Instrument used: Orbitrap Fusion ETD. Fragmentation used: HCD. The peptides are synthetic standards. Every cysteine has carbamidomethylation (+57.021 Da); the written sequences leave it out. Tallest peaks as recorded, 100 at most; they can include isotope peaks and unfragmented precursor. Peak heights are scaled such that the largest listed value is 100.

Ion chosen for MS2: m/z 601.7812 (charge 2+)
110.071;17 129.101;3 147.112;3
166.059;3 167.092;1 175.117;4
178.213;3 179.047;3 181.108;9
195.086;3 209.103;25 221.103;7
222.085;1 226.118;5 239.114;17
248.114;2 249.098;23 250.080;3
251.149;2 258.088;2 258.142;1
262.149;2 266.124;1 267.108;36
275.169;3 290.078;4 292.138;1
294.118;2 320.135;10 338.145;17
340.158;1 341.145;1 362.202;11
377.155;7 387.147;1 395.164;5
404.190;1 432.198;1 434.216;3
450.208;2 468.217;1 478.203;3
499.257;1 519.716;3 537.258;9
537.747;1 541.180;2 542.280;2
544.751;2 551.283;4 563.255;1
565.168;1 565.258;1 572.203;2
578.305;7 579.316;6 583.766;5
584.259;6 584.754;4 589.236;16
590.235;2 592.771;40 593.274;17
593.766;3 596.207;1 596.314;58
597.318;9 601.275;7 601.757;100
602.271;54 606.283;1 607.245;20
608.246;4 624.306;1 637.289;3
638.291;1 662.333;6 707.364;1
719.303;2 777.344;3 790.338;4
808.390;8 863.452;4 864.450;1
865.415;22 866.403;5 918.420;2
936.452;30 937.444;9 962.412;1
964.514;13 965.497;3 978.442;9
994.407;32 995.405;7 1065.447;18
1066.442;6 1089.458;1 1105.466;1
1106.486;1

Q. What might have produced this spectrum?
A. EHAGPDPHSQK (very high, 99%)

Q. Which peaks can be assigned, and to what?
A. 110.071 [Imm-H]; 129.101 [y1-H2O+]; 147.112 [y1+]; 181.108 [HA-CO internal]; 209.103 [HA internal]; 226.118 [AGP internal]; 239.114 [a2+]; 249.098 [b2-H2O+]; 258.142 [y2-NH3+]; 266.124 [HAG internal]; 267.108 [b2+]; 275.169 [y2+]; 320.135 [b3-H2O+]; 338.145 [b3+]; 341.145 [AGPD internal]; 362.202 [y3+]; 377.155 [b4-H2O+]; 395.164 [b4+]; 450.208 [PHSQ internal]; 499.257 [y4+]; 519.716 [b10-H2O++]; 537.258 [y10++]; 578.305 [y5-H2O+]; 589.236 [b6-H2O+]; 590.235 [b6-H2O+ 13C]; 592.771 [prec-H2O++]; 593.274 [prec-H2O++ 13C]; 593.766 [prec-H2O++ 13C2]; 596.314 [y5+]; 597.318 [y5+ 13C]; 607.245 [b6+]; 608.246 [b6+ 13C]; 808.390 [y7+]; 865.415 [y8+]; 936.452 [y9+]; 937.444 [y9+ 13C]

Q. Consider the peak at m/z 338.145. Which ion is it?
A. m/z 338.145 represents b3+, namely the first 3 residues (EHA), charge 1+.

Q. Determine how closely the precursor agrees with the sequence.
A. That is an error of +0.2 ppm, since the calculated m/z is 601.7811.

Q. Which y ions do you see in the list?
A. y1, y2, y3, y4, y5, y7, y8, y9 and y10.

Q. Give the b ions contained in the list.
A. b2, b3, b4 and b6.